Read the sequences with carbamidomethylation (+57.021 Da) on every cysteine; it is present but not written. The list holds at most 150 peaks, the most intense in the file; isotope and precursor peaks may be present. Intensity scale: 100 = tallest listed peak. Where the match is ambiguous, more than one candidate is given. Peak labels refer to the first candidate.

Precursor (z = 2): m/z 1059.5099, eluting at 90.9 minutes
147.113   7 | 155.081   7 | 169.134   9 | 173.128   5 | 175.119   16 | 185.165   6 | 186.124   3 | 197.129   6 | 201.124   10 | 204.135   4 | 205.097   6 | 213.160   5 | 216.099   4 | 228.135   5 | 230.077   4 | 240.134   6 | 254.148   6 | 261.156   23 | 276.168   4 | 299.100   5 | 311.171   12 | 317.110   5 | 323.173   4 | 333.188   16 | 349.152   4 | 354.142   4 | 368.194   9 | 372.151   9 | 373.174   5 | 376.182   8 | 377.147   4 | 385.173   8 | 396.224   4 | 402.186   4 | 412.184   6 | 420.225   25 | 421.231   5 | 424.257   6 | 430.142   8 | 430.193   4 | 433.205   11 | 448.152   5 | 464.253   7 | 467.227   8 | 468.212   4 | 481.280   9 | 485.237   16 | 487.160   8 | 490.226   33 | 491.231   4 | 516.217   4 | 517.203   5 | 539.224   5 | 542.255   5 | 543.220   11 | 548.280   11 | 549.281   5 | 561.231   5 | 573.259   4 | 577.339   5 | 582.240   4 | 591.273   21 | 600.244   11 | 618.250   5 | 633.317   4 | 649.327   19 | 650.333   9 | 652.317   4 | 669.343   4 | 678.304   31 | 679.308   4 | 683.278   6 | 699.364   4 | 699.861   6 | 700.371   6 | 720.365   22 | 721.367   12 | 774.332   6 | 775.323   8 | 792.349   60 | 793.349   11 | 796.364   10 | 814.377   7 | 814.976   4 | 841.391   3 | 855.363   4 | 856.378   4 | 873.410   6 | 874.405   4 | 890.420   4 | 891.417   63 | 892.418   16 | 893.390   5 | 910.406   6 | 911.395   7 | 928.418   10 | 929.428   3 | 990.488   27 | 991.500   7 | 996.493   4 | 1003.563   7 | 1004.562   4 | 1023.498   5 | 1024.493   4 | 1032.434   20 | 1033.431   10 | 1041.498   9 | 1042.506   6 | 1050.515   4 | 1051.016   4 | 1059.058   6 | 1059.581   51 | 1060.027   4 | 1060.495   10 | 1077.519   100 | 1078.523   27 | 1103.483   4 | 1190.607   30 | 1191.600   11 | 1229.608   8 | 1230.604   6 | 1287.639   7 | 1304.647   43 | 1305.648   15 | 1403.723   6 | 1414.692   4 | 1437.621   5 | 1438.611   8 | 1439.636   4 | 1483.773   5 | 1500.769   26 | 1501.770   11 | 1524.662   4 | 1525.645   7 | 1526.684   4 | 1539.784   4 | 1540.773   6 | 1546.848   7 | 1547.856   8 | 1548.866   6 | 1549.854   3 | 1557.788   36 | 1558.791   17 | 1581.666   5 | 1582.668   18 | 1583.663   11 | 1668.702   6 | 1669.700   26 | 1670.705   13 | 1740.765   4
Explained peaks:
y1 147.113
y2 204.135
y3 261.156
y4 376.182
y5 433.205
y6 490.226
y7 591.273
y8 678.304
y9 792.349
y10 891.417
y11 990.488
y12 1077.519
y13 1190.607
y14 1304.647
y15 1403.723
y16 1500.769
y17 1557.788
b2 201.124
b4 373.174
b5 430.193
b6 561.231
b7 618.250
b9 814.377
b10 928.418
b11 1041.498
y2-H2O 186.124
y7-H2O 573.259
y9-H2O 774.332
y9-NH3 775.323
y10-H2O 873.410
y17-H2O 1539.784
y17-NH3 1540.773
b3-H2O 240.134
b5-H2O 412.184
b6-H2O 543.220
b7-H2O 600.244
b9-H2O 796.364
b10-H2O 910.406
b10-NH3 911.395
b11-H2O 1023.498
a2 173.128
precursor-H2O^2 1050.515
GP internal 155.081
PV-CO internal 169.134
PV internal 197.129
TGG internal 216.099
NI internal 228.135
GDG internal 230.077
GPV internal 254.148
PVN internal 311.171
SGDG internal 317.110
GPVN internal 368.194
PVNI internal 424.257
y6 13C 491.231
y8 13C 679.308
y9 13C 793.349
y10 13C 892.418
b10 13C 929.428
y11 13C 991.500
b11-H2O 13C 1024.493
b11 13C 1042.506
precursor-H2O^2 13C 1051.016
y12 13C 1078.523
y13 13C 1191.600
y14 13C 1305.648
y16 13C 1501.770
y17 13C 1558.791
Best hit: LSGDGMGPVNISVVNSTGGN[Deamidated]GGK
How sure: 0.99
Molecular formula: C86H144N26O34S; Monoisotopic mass: 2117.0059 Da; Error: -0.3 ppm; Share of listed intensity explained: 58%; Backbone bonds with an ion: 20 of 22; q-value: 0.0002; Observed mass: 2117.005 Da

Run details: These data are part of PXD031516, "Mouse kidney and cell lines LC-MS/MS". The specimen is from Mus musculus. Recorded for this sample: genotype: wild type. Proteins were digested with trypsin. The peptide ions were fragmented by HCD.